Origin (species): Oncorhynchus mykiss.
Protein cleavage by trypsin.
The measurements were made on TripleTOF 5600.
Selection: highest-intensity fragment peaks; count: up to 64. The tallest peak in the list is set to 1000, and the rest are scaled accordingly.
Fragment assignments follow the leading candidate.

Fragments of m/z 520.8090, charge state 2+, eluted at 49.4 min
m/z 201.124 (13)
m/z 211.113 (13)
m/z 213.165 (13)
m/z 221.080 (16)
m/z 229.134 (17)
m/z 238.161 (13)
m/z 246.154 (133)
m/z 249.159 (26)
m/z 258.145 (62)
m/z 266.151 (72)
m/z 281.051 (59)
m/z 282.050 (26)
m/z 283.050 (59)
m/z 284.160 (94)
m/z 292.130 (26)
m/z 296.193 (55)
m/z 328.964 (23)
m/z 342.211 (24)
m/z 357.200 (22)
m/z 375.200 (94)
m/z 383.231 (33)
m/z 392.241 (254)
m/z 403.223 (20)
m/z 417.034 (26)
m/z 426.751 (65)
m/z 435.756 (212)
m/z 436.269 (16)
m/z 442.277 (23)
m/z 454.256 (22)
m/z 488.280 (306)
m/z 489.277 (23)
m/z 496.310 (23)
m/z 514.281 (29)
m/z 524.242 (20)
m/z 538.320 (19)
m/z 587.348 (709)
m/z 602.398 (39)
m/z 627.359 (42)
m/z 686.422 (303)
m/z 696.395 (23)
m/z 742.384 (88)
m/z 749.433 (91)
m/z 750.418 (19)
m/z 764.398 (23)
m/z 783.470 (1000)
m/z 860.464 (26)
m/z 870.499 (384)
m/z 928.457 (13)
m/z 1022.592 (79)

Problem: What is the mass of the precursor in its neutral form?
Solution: Neutral mass = 2 × (m/z − 1.00728) = 1039.603 Da.

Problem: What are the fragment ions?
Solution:
- 246.154: y2 +AR
- 375.200: y3 +E
- 488.280: y4 +L
- 587.348: y5 +V
- 686.422: y6 +V
- 783.470: y7 +P
- 392.241: y7++
- 870.499: y8 +S
- 435.756: y8++
- 258.145: b3 +GLS
- 229.134: y2-NH3
- 383.231: y7-H2O++
- 426.751: y8-H2O++
- 201.124: int. LS
- 266.151: int. SPV-H2O
- 284.160: int. SPV
- 538.320: int. PVVLE

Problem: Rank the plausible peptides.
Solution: GLSPVVLEAR
Assignment confidence: high

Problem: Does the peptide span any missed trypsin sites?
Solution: The peptide contains none.

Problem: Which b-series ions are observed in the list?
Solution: b3.